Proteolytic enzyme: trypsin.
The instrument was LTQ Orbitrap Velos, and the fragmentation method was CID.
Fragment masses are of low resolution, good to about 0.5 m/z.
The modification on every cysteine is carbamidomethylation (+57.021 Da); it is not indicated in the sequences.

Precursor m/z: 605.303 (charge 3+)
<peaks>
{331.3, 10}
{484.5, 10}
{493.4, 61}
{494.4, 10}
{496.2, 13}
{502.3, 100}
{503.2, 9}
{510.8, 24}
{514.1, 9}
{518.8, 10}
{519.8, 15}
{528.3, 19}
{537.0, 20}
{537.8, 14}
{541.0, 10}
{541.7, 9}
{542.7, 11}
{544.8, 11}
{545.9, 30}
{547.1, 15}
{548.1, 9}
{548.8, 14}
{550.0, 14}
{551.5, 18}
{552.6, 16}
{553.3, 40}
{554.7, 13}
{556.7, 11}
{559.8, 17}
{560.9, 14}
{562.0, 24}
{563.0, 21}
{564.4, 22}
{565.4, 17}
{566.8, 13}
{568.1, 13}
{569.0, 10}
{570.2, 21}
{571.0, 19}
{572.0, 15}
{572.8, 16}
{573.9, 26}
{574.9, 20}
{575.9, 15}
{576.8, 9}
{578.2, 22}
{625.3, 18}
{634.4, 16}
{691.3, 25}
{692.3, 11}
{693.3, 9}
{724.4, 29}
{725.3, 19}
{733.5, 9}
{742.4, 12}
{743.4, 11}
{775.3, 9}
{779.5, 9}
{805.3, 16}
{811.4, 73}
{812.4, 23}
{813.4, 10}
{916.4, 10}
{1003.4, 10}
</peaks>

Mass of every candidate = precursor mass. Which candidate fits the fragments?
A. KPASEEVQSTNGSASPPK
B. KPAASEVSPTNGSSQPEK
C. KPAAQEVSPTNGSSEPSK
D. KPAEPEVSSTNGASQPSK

Answer: C

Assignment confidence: 0.99
Peak identities:
y3 331.3
y10-H2O 2+ 493.4
b5 496.2
y10 2+ 502.3
y11 2+ 545.9
b11-H2O 2+ 553.3
b6 625.3
y6 or b13 2+ 634.4
y7 691.3
y7 iso1 692.3
b7 724.4
b15 2+ 742.4
y8 805.3
b8 811.4
b8 iso1 812.4
y10 1003.4